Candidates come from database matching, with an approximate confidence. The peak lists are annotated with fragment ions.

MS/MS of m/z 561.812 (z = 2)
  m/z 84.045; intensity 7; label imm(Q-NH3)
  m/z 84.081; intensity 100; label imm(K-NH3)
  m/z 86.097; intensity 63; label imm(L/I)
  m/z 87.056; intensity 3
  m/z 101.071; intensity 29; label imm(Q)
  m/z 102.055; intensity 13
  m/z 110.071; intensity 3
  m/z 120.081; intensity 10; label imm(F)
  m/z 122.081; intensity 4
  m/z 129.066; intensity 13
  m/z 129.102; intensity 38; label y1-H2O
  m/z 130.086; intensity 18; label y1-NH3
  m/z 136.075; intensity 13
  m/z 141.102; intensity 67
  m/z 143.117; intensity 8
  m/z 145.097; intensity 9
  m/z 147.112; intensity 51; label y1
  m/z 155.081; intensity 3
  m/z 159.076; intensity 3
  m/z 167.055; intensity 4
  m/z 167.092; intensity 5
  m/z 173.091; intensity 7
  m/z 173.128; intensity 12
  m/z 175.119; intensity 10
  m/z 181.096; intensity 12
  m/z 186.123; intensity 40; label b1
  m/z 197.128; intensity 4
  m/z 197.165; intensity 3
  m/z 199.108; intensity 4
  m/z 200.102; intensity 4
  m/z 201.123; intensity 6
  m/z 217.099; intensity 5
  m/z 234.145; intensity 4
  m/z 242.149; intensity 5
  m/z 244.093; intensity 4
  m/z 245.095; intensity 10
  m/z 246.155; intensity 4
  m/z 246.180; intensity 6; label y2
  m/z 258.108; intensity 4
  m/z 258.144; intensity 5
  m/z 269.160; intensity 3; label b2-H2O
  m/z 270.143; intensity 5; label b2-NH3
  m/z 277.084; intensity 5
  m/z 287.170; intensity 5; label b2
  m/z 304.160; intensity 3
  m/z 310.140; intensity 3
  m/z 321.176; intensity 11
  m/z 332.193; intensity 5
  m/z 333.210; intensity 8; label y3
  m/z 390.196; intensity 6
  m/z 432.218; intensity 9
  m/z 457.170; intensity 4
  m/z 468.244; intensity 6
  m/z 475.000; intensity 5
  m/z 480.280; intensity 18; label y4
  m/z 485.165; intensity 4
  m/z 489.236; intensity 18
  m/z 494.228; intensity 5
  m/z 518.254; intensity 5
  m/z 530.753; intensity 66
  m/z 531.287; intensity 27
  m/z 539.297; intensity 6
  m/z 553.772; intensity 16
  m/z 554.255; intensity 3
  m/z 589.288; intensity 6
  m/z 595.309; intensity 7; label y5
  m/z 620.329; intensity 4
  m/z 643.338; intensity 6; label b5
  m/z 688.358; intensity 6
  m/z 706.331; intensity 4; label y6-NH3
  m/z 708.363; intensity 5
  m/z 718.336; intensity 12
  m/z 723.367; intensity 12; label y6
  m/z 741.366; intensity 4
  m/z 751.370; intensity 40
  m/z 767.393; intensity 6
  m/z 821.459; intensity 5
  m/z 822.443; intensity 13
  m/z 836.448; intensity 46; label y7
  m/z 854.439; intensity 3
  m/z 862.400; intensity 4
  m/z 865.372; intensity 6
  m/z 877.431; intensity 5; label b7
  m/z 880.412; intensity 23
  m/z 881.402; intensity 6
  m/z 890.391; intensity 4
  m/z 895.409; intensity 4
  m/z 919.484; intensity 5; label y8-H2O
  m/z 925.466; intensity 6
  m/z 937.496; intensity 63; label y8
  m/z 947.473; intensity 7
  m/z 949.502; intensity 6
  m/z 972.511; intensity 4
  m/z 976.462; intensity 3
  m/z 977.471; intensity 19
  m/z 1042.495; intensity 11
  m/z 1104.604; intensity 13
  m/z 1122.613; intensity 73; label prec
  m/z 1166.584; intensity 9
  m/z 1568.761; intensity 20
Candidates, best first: {"(cam)-KTLQDFSVK": 0.55, "K(cam)TLQDFSVK": 0.35}
Protein's organism: Flavobacterium johnsoniae | Precursor neutral mass: 1121.609 Da

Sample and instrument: Taxonomy: Flavobacterium johnsoniae. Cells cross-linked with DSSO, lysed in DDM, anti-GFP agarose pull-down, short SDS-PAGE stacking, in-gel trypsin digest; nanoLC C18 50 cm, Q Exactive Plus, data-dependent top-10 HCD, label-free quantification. The sample: strain: CJ1827 (streptomycin-resistant derivative of ATCC 17061); material: cell lysate; medium: Casitone Yeast Extract (CYE); extract: anti-GFP co-immunoprecipitation after DSSO cross-linking. The protease here was trypsin. The data come from Q Exactive Plus. Peaks come from MaxQuant's processed lists, in which most multiply charged fragments are given as 1+.